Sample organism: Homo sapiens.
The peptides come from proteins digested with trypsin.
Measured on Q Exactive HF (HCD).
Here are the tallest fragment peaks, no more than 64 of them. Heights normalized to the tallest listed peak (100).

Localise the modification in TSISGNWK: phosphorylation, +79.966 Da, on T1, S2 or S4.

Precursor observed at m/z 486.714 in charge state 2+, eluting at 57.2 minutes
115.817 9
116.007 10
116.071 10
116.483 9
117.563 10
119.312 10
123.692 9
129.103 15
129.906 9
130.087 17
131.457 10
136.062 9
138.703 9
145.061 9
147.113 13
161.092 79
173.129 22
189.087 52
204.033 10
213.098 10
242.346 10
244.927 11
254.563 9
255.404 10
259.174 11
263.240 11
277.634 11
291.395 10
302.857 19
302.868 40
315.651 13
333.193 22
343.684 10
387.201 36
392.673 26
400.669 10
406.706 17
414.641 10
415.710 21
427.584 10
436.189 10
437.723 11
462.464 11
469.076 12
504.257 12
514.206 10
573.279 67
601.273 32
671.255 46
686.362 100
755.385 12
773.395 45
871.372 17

The evidence from b2 at 189.087, y6^2 at 392.673 and y5 at 671.255 fits S4 and not S2. Take b2 at 189.087, y6^2 at 392.673 and y5 at 671.255: this evidence fits S4 and not T1. The modified residue is S4: TSIS[Phospho]GNWK.

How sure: near certain
Peak labels: 147.113 y1, 333.193 y2, 504.257 y4, 671.255 y5, 392.673 y6^2, 871.372 y7, 436.189 y7^2, 189.087 b2, 129.103 y1-18, 130.087 y1-17, 573.279 y5-98, 686.362 y6-98, 343.684 y6-98^2, 773.395 y7-98, 387.201 y7-98^2, 161.092 a2, 437.723 precursor-98^2